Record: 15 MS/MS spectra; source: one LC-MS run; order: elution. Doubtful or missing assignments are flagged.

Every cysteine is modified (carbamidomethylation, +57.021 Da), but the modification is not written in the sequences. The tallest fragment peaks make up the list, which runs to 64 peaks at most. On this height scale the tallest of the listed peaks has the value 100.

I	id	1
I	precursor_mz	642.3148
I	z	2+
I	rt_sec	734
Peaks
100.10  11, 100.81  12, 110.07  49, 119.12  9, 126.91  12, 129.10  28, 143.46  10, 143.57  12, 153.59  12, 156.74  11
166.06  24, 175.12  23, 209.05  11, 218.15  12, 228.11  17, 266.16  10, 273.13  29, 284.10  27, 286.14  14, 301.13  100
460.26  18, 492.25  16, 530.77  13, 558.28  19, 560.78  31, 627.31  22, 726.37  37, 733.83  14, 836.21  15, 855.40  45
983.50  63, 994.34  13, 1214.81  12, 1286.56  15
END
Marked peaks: 175.12: y1, 460.26: y3, 726.37: y5, 855.40: y6, 983.50: y7, 492.25: y7^2+, 560.78: y8^2+, 301.13: b2, 273.13: a2, 266.16: int HK, 110.07: imm H
Assignment: YHKEHEWVR, almost certain
Modifications: none; Elemental formula: C59H82N18O15; Mass error: -4.4 ppm; Matched intensity: 55%; Protein's organism: Nitrospira moscoviensis

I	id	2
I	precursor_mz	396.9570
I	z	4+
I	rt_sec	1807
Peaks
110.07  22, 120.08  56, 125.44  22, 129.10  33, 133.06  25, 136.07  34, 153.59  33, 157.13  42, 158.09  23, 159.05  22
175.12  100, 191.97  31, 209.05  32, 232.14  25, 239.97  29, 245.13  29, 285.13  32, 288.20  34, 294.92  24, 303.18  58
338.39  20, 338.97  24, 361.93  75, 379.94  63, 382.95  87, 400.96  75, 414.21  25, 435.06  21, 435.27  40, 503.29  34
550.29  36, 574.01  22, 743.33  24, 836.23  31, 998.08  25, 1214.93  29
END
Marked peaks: 175.12: y1, 232.14: y2, 303.18: y3, 285.13: b2, 158.09: y1-NH3, 414.21: y4-NH3, 110.07: imm H, 120.08: imm F
Assignment: FHEKEAEIVAQAGR, highly likely
Modifications: none; Elemental formula: C69H109N21O22; Mass error: -4.2 ppm; Matched intensity: 25%; Protein's organism: Nitrospira moscoviensis

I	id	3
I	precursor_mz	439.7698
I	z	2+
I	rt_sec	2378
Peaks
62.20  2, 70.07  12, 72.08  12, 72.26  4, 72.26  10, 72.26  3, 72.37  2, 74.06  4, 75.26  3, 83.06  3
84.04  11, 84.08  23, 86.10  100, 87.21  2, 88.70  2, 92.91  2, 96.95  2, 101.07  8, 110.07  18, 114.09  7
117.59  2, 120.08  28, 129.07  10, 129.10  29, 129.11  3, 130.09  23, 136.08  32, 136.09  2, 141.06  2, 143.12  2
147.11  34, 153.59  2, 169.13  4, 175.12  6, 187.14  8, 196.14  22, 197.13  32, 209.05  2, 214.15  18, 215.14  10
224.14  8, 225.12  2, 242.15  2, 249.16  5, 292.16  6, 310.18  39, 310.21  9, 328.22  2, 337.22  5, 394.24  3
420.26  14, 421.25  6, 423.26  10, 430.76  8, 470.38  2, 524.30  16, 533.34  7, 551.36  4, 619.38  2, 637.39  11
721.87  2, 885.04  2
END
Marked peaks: 147.11: y1, 310.18: y2, 423.26: y3, 524.30: y4, 637.39: y5, 242.15: b2, 129.10: y1-H2O, 130.09: y1-NH3, 292.16: y2-H2O, 619.38: y5-H2O, 224.14: b2-H2O, 225.12: b2-NH3, 337.22: b3-H2O, 551.36: b5-H2O, 101.07: a1, 214.15: a2, 430.76: precursor-H2O^2+, 187.14: int LT-CO, 197.13: int LT-H2O, 215.14: int LT, 310.21: int ILT-H2O, 328.22: int ILT, 74.06: imm T, 84.04: imm Q-NH3, 84.08: imm K-NH3, 86.10: imm L/I, 136.08: imm Y
Assignment: QILTIYK, almost certain
Modifications: none; Elemental formula: C42H71N9O11; Mass error: -2.6 ppm; Matched intensity: 69%; Protein's organism: Nitrospira moscoviensis

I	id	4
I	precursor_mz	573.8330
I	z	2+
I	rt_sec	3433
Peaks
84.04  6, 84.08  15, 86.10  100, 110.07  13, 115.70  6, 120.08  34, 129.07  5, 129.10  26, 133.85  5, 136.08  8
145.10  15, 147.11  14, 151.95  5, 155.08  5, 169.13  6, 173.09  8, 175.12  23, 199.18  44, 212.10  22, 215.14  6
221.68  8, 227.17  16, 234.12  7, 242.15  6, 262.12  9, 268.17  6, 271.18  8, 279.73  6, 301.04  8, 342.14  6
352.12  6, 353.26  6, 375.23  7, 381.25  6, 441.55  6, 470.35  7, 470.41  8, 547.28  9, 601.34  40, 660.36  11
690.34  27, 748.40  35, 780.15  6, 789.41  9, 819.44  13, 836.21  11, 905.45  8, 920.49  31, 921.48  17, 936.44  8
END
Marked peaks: 175.12: y1, 601.34: y7, 748.40: y8, 819.44: y9, 920.49: y10, 227.17: b2, 660.36: b7, 381.25: b4-H2O, 199.18: a2, 129.07: int GA, 145.10: int TA-CO, 155.08: int TA-H2O, 173.09: int TA, 215.14: int LT, 242.15: int AGL, 262.12: int FGG, 86.10: imm L/I, 120.08: imm F
Assignment: LLTAFGGAGLAR, highly likely
Modifications: none; Elemental formula: C52H87N15O14; Mass error: -3.7 ppm; Matched intensity: 57%; Protein's organism: Nitrospira moscoviensis

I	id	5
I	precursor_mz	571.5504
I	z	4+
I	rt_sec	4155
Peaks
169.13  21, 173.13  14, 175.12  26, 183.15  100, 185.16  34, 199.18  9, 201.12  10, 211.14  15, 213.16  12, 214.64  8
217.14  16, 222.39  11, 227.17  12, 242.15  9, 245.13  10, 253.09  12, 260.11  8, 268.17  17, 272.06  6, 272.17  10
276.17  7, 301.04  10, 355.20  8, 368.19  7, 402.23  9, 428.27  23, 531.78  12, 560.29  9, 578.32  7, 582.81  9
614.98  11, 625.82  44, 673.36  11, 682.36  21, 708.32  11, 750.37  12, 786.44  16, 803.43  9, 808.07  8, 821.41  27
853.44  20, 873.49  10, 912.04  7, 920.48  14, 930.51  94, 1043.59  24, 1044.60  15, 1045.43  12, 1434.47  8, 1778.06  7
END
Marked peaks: 175.12: y1, 272.17: y2, 428.27: y3, 214.64: y3^2+, 402.23: y6^2+, 531.78: y8^2+, 625.82: y10^2+, 682.36: y11^2+, 853.44: y15^2+, 614.98: y16^3+, 213.16: b2, 578.32: b5, 750.37: b7, 821.41: b8, 920.48: b9, 786.44: y6-NH3, 673.36: y11-H2O^2+, 185.16: a2
Assignment: VLIDHGDAVISTCVLFDRPR, almost certain
Modifications: only the fixed ones; Elemental formula: C100H163N29O30S; Mass error: -5.1 ppm; Matched intensity: 38%; Protein's organism: Nitrospira moscoviensis

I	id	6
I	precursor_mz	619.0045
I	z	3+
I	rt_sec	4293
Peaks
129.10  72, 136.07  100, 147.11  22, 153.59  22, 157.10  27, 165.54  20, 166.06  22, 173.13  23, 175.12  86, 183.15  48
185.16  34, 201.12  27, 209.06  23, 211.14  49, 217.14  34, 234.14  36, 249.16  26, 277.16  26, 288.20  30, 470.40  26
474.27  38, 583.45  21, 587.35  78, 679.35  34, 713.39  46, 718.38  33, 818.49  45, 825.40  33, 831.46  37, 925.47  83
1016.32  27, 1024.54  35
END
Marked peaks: 175.12: y1, 288.20: y2, 474.27: y4, 587.35: y5, 718.38: y6, 831.46: y7, 201.12: b2, 713.39: b6, 925.47: b8, 1024.54: b9, 173.13: a2
Assignment: SILRQDPDVIMIGEIR, almost certain
Modifications: none; Elemental formula: C80H139N23O25S; Mass error: -6.3 ppm; Matched intensity: 41%; Protein's organism: Nitrospira moscoviensis

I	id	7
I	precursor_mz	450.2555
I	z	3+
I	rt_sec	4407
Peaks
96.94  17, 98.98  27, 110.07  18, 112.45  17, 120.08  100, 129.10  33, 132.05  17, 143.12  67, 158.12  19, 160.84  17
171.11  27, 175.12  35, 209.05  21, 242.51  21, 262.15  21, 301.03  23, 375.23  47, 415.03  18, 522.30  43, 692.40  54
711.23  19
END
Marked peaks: 175.12: y1, 262.15: y2, 375.23: y3, 522.30: y4, 692.40: y6, 171.11: b2, 143.12: a2, 120.08: imm F
Assignment: AVGTGTGLGLFLSR, highly likely
Modifications: none; Elemental formula: C60H101N17O18; Mass error: -4.7 ppm; Matched intensity: 60%; Protein's organism: Nitrospira moscoviensis

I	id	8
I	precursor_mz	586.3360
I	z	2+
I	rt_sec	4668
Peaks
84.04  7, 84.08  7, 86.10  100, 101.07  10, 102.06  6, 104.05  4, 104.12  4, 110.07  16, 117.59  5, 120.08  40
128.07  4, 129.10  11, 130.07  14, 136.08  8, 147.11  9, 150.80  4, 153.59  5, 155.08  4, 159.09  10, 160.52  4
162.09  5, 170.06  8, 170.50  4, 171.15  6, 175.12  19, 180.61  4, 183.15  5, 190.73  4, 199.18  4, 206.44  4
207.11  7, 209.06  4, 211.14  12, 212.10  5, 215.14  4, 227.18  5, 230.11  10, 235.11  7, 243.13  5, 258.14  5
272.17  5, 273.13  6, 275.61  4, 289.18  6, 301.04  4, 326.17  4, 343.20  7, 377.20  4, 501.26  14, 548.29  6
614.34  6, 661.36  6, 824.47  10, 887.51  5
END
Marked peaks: 147.11: y1, 289.18: y3, 501.26: y5, 614.34: y6, 824.47: y8, 235.11: b2, 129.10: y1-H2O, 207.11: a2, 183.15: int IP-CO, 199.18: int LL-CO, 211.14: int IP, 227.18: int LL, 326.17: int LPD, 84.08: imm K-NH3, 86.10: imm L/I, 120.08: imm F
Assignment: FSIPLLPDAAK, almost certain
Modifications: none; Elemental formula: C56H90N12O15; Mass error: -6.3 ppm; Matched intensity: 51%; Protein's organism: Nitrospira moscoviensis

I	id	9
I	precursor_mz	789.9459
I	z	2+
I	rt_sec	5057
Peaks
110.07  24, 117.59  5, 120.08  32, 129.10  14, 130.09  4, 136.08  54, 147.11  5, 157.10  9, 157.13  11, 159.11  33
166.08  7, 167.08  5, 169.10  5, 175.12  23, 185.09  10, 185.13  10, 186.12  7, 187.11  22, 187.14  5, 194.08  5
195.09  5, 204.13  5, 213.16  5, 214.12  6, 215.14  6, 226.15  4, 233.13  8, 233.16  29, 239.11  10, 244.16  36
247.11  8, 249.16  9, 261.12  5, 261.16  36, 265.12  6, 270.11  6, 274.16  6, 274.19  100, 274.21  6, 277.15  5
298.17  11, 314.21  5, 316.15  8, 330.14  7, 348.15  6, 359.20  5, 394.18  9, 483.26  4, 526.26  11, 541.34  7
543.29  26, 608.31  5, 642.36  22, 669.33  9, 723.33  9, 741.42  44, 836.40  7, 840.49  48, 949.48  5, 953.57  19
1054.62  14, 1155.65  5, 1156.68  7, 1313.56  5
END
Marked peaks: 175.12: y1, 274.19: y2, 543.29: y5, 642.36: y6, 741.42: y7, 840.49: y8, 953.57: y9, 1054.62: y10, 261.16: b2, 526.26: y5-NH3, 608.31: b5-H2O, 233.16: a2, 187.14: int TL-CO, 213.16: int LV, 215.14: int TL, 247.11: int YT-H2O, 265.12: int YT, 270.11: int PGD, 314.21: int TLV, 120.08: imm F, 136.08: imm Y
Assignment: LFYTTLVVVPGDVR, almost certain
Modifications: none; Elemental formula: C75H119N17O20; Mass error: -2.8 ppm; Matched intensity: 57%; Protein's organism: Nitrospira moscoviensis

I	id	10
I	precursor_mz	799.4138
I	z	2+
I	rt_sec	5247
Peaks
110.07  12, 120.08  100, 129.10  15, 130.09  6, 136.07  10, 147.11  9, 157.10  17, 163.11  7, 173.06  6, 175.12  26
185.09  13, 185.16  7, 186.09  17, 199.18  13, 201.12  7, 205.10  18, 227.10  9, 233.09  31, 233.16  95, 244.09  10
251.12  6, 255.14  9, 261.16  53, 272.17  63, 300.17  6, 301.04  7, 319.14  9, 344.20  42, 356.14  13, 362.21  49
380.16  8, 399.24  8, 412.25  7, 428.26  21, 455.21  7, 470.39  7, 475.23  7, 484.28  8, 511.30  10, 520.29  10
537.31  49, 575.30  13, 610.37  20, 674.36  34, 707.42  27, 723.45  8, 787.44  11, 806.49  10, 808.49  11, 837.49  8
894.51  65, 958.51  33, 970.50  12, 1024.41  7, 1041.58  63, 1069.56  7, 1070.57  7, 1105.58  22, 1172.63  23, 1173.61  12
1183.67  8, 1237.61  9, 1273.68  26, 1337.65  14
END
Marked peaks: 175.12: y1, 272.17: y2, 428.26: y4, 575.30: y5, 674.36: y6, 787.44: y7, 958.51: y9, 1105.58: y10, 1337.65: y12, 261.16: b2, 362.21: b3, 255.14: y2-NH3, 511.30: y5-CH4SO, 610.37: y6-CH4SO, 723.45: y7-CH4SO, 837.49: y8-CH4SO, 894.51: y9-CH4SO, 1041.58: y10-CH4SO, 1172.63: y11-CH4SO, 1273.68: y12-CH4SO, 344.20: b3-H2O, 475.23: b4-H2O, 233.16: a2, 129.10: int GV-CO, 157.10: int GV, 205.10: int TM-CO, 233.09: int TM, 319.14: int FGN, 380.16: int TMF, 120.08: imm F
Assignment: FITMFGNIVM[Oxidation]GVPR, almost certain
Modifications: oxidation on M10; Elemental formula: C73H116N18O18S2; Mass error: -1.6 ppm; Matched intensity: 71%; Protein's organism: Nitrospira moscoviensis

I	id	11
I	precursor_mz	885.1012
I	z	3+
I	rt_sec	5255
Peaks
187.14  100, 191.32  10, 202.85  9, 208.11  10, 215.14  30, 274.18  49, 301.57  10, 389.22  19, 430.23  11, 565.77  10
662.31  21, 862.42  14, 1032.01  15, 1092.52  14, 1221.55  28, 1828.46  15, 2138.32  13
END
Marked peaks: 274.18: y2, 389.22: y3, 662.31: y6, 862.42: y8, 1092.52: y10, 1221.55: y11, 215.14: b2, 430.23: b4, 187.14: a2
Assignment: TINTYANANDLLKETESLTGDDVR, highly likely
Modifications: none; Elemental formula: C111H181N31O44; Mass error: -2.3 ppm; Matched intensity: 76%; Protein's organism: Nitrospira moscoviensis

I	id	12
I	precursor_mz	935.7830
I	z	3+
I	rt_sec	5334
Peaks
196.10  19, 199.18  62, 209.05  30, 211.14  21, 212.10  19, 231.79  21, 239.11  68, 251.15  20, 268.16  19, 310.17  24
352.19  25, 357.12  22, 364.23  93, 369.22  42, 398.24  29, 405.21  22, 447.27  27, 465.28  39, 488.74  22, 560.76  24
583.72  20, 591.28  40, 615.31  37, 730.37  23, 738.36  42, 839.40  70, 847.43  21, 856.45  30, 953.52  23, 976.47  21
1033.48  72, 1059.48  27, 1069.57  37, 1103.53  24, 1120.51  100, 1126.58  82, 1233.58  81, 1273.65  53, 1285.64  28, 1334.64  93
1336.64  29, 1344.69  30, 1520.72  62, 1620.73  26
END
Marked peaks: 405.21: y3, 591.28: y4, 738.36: y5, 839.40: y6, 976.47: y7, 488.74: y7^2+, 1033.48: y8, 1120.51: y9, 560.76: y9^2+, 1233.58: y10, 1334.64: y11, 1520.72: y12, 364.23: b3, 465.28: b4, 1285.64: b11, 447.27: b4-H2O, 199.18: a2, 239.11: int HT, 251.15: int LH, 352.19: int LHT
Assignment: LLHTLM[Oxidation]NESMVWTLSGHTFWTER, about even; alternatively LLHTLMNESM[Oxidation]VWTLSGHTFWTER, about even
Protein's organism: Nitrospira moscoviensis

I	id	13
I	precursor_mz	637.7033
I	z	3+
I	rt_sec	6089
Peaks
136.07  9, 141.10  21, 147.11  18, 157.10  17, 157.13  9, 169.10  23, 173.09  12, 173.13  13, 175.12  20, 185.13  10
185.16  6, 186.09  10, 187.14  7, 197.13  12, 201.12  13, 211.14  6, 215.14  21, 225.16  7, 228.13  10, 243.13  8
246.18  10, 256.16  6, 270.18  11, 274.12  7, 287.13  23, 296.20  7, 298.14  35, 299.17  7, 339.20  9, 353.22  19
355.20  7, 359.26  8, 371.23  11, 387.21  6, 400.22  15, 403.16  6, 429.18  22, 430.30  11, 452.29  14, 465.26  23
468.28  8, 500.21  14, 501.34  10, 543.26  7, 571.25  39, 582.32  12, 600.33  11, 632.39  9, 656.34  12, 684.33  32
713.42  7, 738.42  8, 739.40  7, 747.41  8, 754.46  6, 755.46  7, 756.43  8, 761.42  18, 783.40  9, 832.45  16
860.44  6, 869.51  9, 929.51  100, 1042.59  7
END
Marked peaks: 147.11: y1, 246.18: y2, 359.26: y3, 430.30: y4, 501.34: y5, 632.39: y6, 761.42: y7, 832.45: y8, 929.51: y9, 465.26: y9^2+, 1042.59: y10, 157.10: b2, 270.18: b3, 371.23: b4, 756.43: b8, 869.51: b9, 353.22: b4-H2O, 452.29: b5-H2O, 738.42: b8-H2O, 739.40: b8-NH3, 256.16: int AAL, 274.12: int MAA, 287.13: int TAN, 298.14: int PAE, 299.17: int ANL, 387.21: int MAAL, 400.22: int TANL, 403.16: int AEMA, 429.18: int PAEM, 500.21: int PAEMA, 571.25: int PAEMAA
Assignment: GVITVTANLLPAEMAALVK, almost certain
Modifications: none; Elemental formula: C86H151N21O25S; Mass error: -1.6 ppm; Matched intensity: 59%; Protein's organism: Nitrospira moscoviensis

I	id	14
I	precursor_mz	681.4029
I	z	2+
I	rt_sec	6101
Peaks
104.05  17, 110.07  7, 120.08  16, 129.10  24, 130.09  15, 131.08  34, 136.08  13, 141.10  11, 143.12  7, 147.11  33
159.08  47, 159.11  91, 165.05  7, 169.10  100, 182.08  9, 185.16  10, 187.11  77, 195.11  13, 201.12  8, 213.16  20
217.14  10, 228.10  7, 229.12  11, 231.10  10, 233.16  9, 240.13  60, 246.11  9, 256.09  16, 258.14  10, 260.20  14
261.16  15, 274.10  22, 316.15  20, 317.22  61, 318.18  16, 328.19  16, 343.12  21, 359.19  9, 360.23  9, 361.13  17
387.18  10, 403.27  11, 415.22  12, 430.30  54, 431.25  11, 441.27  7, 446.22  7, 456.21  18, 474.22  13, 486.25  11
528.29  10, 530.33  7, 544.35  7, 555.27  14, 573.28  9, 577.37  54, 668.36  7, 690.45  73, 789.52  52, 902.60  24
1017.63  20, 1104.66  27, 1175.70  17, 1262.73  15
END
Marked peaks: 147.11: y1, 260.20: y2, 317.22: y3, 430.30: y4, 577.37: y5, 690.45: y6, 789.52: y7, 902.60: y8, 1017.63: y9, 1104.66: y10, 1175.70: y11, 1262.73: y12, 187.11: b2, 258.14: b3, 573.28: b6, 129.10: y1-H2O, 130.09: y1-NH3, 169.10: b2-H2O, 240.13: b3-H2O, 555.27: b6-H2O, 159.11: a2, 131.08: int SA-CO, 159.08: int SA, 185.16: int LV-CO, 201.12: int DL-CO, 213.16: int LV, 228.10: int SAS-H2O, 229.12: int DL, 233.16: int LF-CO, 246.11: int SAS, 256.09: int ASD-H2O, 261.16: int LF, 274.10: int ASD, 316.15: int SDL, 318.18: int FLG, 328.19: int DLV, 360.23: int VLF, 361.13: int SASD, 120.08: imm F
Assignment: VSASDLVLFLGLK, almost certain
Modifications: none; Elemental formula: C64H108N14O18; Mass error: -3.9 ppm; Matched intensity: 81%; Protein's organism: Nitrospira moscoviensis

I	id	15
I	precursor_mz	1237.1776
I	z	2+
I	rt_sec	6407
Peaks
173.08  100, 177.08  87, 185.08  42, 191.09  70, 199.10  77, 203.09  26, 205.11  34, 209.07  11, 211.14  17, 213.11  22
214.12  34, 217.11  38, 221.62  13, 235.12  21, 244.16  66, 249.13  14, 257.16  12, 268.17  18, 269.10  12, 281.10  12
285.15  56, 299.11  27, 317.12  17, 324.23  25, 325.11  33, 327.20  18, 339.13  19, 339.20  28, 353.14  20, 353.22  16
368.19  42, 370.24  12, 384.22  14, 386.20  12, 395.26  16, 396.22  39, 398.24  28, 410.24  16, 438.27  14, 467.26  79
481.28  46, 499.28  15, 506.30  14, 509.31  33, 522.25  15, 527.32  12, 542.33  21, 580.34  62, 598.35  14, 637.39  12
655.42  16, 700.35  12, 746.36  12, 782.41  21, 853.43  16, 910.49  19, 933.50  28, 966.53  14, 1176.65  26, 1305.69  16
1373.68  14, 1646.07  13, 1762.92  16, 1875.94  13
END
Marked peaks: 244.16: y2, 522.25: y4, 782.41: y6, 853.43: y7, 966.53: y8, 1176.65: y10, 1305.69: y11, 1762.92: y16, 214.12: b3, 285.15: b4, 398.24: b5, 499.28: b6, 598.35: b7, 481.28: b6-H2O, 580.34: b7-H2O, 257.16: a4, 370.24: a5, 324.23: int PLI, 327.20: int AAAL, 395.26: int PLIA, 542.33: int PLIAF
Assignment: AAAALTVIGDTAIEPLIAFLYDPK, almost certain
Modifications: none; Elemental formula: C116H185N25O34; Mass error: -4.4 ppm; Matched intensity: 32%; Protein's organism: Nitrospira moscoviensis

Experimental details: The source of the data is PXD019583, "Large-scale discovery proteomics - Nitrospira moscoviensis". The sample under study is from Nitrospira moscoviensis. Sample details: run type: fraction series; strain: M-1; genome: NZ_CP011801.1; material: cells; medium: NOB mineral salts medium with nitrite; setting: membrane bioreactor, steady state; extract: soluble protein fraction, high pH reversed-phase fractionated; fraction: high pH fraction 8. The peptides come from proteins digested with trypsin. Source instrument: Q Exactive.